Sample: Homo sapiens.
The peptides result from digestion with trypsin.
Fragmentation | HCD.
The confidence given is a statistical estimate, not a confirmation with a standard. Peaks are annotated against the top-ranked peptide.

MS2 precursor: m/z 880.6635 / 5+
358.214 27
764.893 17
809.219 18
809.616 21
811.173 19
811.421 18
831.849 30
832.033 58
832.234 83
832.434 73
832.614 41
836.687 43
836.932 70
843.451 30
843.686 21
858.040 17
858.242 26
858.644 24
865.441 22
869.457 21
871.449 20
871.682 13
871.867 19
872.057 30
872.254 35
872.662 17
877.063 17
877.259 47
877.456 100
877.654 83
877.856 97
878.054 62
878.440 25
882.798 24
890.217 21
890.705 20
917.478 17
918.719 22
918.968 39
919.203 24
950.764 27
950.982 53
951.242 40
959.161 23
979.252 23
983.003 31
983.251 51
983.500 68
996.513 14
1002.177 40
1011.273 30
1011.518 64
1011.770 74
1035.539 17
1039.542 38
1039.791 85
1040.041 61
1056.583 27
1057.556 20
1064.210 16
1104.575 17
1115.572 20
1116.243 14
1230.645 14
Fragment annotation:
  917.478 y7
  1230.645 y10 +AEL
  959.161 y25+++
  1002.177 y26+++ +E
  809.219 y36^5
  858.040 y38^5 +ML
  358.214 b3 +LML
  843.451 b7
  1056.583 b9 +VN
  1011.518 y17-NH3++
  1039.542 b9-NH3
  869.457 b16-NH3++
  877.063 prec-H2O^5
  877.259 prec-NH3^5
  858.242 y38^5 iso1
  877.456 prec-NH3^5 iso1
  877.654 prec-NH3^5 iso2
  877.856 prec-NH3^5 iso3
Likeliest peptide: LMLLEKDVNPGGKEETPGQRPAVTETHQLAELNEKKNER
Assignment confidence: 60%
Neutral mass: 4398.281 Da